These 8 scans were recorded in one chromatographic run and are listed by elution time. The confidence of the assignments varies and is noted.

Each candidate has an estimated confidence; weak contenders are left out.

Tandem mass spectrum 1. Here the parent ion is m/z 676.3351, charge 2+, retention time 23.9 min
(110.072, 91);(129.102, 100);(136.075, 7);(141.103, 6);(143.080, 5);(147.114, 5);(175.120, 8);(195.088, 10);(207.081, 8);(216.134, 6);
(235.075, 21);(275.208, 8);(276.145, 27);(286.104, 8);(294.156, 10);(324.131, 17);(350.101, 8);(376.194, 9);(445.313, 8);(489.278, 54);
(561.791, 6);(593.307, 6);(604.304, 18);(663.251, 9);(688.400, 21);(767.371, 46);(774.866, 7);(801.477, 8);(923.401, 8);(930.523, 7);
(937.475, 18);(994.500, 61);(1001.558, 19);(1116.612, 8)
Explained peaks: 129.102 -> y1-H2O | 147.114 -> y1 | 207.081 -> a2 | 235.075 -> b2 | 275.208 -> y2 | 286.104 -> b3-CH4SO | 350.101 -> b3 | 445.313 -> y4 | 593.307 -> y11-H2O 2+ | 688.400 -> y6 | 801.477 -> y7 | 930.523 -> y8 | 1001.558 -> y9
Match: M(ox)SDAEINEGLKK at M+1 (firm)
Chemical formula: C55H95N15O22S; Explained intensity: 35%; Backbone bonds with an ion: 8 of 11

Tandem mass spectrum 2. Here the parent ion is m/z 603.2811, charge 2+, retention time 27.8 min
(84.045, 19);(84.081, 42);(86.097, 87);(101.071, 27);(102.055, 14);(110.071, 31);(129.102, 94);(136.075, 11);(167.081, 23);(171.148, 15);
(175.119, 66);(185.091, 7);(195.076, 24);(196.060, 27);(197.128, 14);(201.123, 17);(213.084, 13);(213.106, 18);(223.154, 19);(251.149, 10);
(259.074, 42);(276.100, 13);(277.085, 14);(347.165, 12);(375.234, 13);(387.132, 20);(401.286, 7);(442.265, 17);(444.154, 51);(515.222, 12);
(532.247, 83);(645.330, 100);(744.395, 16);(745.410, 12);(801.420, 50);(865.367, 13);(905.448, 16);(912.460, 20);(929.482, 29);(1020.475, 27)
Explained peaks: 84.045 -> imm(E-H2O) | 86.097 -> imm(L/I) | 101.071 -> imm(Q) | 102.055 -> a1 | 175.119 -> y1 | 259.074 -> b2-H2O | 276.100 -> int. M(ox)Q | 277.085 -> b2 | 387.132 -> b3-H2O | 444.154 -> b4-H2O | 515.222 -> y5-NH3 | 532.247 -> y5 | 645.330 -> y6 | 744.395 -> y7 | 801.420 -> y8 | 912.460 -> y9-NH3 | 929.482 -> y9
Match: EM(ox)QGVLGEGNR (fair)

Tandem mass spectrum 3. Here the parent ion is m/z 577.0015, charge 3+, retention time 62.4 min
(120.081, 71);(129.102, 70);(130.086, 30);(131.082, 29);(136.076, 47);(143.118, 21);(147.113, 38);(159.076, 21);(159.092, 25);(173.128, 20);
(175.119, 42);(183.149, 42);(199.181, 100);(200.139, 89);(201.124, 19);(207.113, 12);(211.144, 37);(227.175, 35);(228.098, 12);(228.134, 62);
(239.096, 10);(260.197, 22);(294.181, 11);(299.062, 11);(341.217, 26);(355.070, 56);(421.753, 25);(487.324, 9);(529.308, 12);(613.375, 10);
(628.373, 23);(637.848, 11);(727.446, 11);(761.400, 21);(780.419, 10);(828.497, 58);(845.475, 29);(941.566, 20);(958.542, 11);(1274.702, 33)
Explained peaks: 129.102 -> y1-H2O | 130.086 -> y1-NH3 | 147.113 -> y1 | 199.181 -> a2 | 227.175 -> b2 | 260.197 -> y2 | 341.217 -> b3 | 487.324 -> y4 | 637.848 -> y12 2+ | 845.475 -> y7 | 958.542 -> y8 | 1274.702 -> y12
Match: IINIGTSALDDKVQLK at M+1 (firm)
Chemical formula: C76H134N20O25; Explained intensity: 33%; Backbone bonds with an ion: 8 of 15

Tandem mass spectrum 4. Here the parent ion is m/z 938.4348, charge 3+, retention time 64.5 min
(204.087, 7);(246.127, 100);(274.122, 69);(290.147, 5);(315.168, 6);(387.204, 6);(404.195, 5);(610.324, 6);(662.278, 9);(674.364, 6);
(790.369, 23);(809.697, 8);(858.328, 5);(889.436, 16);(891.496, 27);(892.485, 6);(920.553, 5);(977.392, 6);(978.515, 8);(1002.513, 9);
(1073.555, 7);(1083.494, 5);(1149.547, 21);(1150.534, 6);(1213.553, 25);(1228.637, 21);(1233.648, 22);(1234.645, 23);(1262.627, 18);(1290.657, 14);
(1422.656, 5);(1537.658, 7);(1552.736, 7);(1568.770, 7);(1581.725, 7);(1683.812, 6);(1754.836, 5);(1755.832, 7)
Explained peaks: 246.127 -> a2 | 274.122 -> b2 | 290.147 -> y2 | 387.204 -> b3 | 662.278 -> y5 | 790.369 -> y6 | 889.436 -> y7 | 1002.513 -> y8 | 1073.555 -> y9 | 1083.494 -> y18 2+ | 1213.553 -> y20 2+ | 1568.770 -> y13 | 1683.812 -> y14 | 1754.836 -> y15 | 1755.832 -> y15 iso1
Match: C(cam)IIPYNC(cam)HADFGQYALVKNEEDR at M+1 (firm)
Chemical formula: C122H182N34O39S2; Explained intensity: 55%; Backbone bonds with an ion: 12 of 22

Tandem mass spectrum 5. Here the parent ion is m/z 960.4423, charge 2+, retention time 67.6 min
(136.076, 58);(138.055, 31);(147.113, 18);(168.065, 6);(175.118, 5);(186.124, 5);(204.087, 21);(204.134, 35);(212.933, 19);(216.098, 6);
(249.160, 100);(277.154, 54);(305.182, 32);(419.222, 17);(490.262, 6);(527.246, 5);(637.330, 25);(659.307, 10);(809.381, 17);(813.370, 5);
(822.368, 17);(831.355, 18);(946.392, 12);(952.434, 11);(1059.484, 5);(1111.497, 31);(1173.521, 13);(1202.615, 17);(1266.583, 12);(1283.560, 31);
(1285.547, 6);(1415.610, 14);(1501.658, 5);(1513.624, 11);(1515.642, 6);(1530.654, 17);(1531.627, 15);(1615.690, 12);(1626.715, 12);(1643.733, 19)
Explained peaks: 136.076 -> imm(Y) | 147.113 -> y1 | 186.124 -> y2-H2O | 204.134 -> y2 | 216.098 -> int. NT | 249.160 -> a2 | 277.154 -> b2 | 305.182 -> y3 | 419.222 -> y4 | 490.262 -> y5 | 637.330 -> y6 | 809.381 -> y8 | 813.370 -> y15-H2O 2+ | 822.368 -> y15 2+ | 946.392 -> y9 | 1059.484 -> y10 | 1111.497 -> b9 | 1173.521 -> y11 | 1283.560 -> b11 | 1415.610 -> y13 | 1501.658 -> b13 | 1513.624 -> y14-NH3 | 1530.654 -> y14 | 1615.690 -> b14 | 1626.715 -> y15-NH3 | 1643.733 -> y15
Match: YILDNQNLDGDFANTGK and a sodium ion in place of a proton (+21.982 Da), position not fixed by the fragments (good)

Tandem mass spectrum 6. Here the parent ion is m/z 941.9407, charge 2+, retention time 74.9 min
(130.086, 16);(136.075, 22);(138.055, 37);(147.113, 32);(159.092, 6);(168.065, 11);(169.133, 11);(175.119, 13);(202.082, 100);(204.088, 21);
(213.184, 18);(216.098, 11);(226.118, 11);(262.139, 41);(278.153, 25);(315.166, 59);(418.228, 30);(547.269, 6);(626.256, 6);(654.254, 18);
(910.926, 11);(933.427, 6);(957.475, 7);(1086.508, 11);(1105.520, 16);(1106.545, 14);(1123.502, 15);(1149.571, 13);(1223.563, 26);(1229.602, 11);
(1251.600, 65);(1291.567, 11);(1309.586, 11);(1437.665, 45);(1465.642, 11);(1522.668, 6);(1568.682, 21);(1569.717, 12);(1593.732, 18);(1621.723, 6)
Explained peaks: 130.086 -> y1-NH3 | 147.113 -> y1 | 202.082 -> b2 | 262.139 -> y2 | 315.166 -> b3 | 418.228 -> y4 | 547.269 -> y5 | 626.256 -> a6 | 654.254 -> b6 | 933.427 -> precursor-NH3 2+ | 1229.602 -> y11 | 1437.665 -> y13 | 1465.642 -> b13 | 1522.668 -> b14 | 1568.682 -> y14 | 1593.732 -> a15 | 1621.723 -> b15
Match: SNLMGEPVNC(cam)VLEGVDK + a sodium ion in place of a proton (+21.982 Da) (site open) (good)

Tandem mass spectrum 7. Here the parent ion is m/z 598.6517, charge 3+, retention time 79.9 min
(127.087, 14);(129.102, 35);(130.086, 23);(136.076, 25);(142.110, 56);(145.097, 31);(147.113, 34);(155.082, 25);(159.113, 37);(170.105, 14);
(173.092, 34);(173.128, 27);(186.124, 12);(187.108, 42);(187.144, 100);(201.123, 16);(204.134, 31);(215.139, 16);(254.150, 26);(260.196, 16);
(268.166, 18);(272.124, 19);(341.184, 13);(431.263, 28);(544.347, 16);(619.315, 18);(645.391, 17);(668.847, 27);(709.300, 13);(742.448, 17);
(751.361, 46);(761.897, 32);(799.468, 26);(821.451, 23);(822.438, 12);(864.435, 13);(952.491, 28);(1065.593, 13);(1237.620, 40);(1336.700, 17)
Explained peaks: 129.102 -> y1-H2O | 130.086 -> y1-NH3 | 145.097 -> a2 | 147.113 -> y1 | 155.082 -> b2-H2O | 159.113 -> int. VS-CO | 173.092 -> b2 | 173.128 -> int. TV-CO | 187.108 -> int. VS | 187.144 -> int. TL-CO | 201.123 -> int. TV | 215.139 -> int. TL | 254.150 -> b3-H2O | 260.196 -> y2 | 341.184 -> b4-H2O | 431.263 -> y4 | 544.347 -> y5 | 619.315 -> y12 2+ | 645.391 -> y6 | 668.847 -> y13 2+ | 742.448 -> y7 | 751.361 -> b8 | 761.897 -> y15 2+ | 799.468 -> y8 | 864.435 -> b9 | 1237.620 -> y12 | 1336.700 -> y13
Match: ATVSVVGDIMGPTLGNLK + a sodium ion in place of a proton (+21.982 Da) (site open) (good)

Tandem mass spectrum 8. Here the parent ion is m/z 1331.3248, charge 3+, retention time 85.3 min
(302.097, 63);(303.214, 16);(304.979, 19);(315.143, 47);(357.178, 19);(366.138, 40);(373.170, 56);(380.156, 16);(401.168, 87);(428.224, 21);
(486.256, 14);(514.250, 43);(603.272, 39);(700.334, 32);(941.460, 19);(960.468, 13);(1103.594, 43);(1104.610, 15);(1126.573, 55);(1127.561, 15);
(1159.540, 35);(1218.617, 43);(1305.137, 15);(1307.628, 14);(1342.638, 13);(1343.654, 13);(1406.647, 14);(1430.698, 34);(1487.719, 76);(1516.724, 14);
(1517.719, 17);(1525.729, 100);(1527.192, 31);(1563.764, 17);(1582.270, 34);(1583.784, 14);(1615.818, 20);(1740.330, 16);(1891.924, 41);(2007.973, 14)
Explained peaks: 302.097 -> b3 | 303.214 -> y2 | 315.143 -> int. WQ | 373.170 -> a4 | 401.168 -> b4 | 428.224 -> int. IWQ | 486.256 -> a5 | 514.250 -> b5 | 700.334 -> b6 | 941.460 -> b8 | 1103.594 -> y8 | 1218.617 -> y9 | 1305.137 -> y22 2+ | 1430.698 -> y11 | 1487.719 -> y12 | 1516.724 -> y26-H2O 2+ | 1525.729 -> y26 2+ | 1582.270 -> y27 2+ | 1615.818 -> y13 | 1891.924 -> y15
Match: ADDVIWQIPIAC(cam)TSATELDFEKGPDDIMWLQEKR at M+1 (good)
Chemical formula: C177H272N44O57S2; Explained intensity: 66%; Backbone bonds with an ion: 14 of 33

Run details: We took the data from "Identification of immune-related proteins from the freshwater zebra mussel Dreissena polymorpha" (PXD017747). The analysed material came from Dreissena polymorpha. Protease for the digest: trypsin. Acquisition was done on Q Exactive HF.